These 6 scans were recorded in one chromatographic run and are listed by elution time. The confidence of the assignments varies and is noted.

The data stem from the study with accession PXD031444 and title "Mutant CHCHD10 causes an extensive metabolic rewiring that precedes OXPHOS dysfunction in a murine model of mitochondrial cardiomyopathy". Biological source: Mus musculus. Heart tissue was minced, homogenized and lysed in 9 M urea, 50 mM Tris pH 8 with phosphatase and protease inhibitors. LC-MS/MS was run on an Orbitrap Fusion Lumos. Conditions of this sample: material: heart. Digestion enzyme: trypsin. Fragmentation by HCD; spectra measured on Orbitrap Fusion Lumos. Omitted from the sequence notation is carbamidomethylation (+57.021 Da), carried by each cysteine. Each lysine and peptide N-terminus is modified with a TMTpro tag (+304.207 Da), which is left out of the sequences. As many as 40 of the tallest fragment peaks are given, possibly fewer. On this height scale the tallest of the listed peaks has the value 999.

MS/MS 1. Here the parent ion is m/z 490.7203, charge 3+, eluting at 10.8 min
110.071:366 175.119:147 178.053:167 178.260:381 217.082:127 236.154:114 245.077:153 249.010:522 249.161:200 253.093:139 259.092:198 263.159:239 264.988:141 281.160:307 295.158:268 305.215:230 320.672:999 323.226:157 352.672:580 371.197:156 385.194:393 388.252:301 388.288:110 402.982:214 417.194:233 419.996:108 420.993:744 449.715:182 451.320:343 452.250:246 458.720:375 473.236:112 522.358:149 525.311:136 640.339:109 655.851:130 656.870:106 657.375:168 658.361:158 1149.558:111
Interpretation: no reliable match

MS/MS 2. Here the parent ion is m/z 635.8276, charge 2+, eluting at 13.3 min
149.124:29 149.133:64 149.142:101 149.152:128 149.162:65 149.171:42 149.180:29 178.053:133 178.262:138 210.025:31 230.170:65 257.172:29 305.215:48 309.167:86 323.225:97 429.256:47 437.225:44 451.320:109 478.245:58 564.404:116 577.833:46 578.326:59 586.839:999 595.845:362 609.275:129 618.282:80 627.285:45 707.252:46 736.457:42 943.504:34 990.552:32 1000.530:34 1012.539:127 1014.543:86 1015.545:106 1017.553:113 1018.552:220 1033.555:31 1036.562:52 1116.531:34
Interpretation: no reliable match

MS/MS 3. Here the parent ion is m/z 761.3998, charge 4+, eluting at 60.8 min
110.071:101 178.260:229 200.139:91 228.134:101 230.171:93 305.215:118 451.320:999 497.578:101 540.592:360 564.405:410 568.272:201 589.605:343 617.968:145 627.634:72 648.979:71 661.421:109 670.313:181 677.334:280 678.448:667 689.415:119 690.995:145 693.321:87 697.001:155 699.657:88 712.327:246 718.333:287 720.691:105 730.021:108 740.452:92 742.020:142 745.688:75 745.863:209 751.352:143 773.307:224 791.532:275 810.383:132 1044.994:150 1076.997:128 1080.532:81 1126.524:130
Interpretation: no confident match

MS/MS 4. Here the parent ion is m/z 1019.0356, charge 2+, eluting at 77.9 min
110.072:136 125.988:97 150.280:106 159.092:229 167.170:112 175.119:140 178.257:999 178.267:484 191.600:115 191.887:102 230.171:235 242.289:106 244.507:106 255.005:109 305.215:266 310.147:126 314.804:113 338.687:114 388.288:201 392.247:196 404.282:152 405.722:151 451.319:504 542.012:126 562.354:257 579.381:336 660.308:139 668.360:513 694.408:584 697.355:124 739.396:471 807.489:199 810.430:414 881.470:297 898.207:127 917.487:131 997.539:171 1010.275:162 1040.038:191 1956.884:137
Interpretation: none found

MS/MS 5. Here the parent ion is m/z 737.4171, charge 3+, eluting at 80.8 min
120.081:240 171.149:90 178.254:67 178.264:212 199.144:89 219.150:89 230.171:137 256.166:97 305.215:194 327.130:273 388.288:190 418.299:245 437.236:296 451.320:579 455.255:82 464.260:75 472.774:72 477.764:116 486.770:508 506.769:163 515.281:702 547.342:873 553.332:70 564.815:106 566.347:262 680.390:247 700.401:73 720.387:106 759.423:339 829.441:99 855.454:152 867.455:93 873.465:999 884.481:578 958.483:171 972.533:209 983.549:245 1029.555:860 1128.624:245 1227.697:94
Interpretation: not identified

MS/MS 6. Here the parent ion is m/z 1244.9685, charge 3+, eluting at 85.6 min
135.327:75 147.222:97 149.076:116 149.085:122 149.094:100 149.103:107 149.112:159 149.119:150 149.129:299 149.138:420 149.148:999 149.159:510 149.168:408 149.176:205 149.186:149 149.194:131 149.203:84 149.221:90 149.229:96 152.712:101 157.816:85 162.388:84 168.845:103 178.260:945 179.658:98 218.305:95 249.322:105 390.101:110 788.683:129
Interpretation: no peptide assigned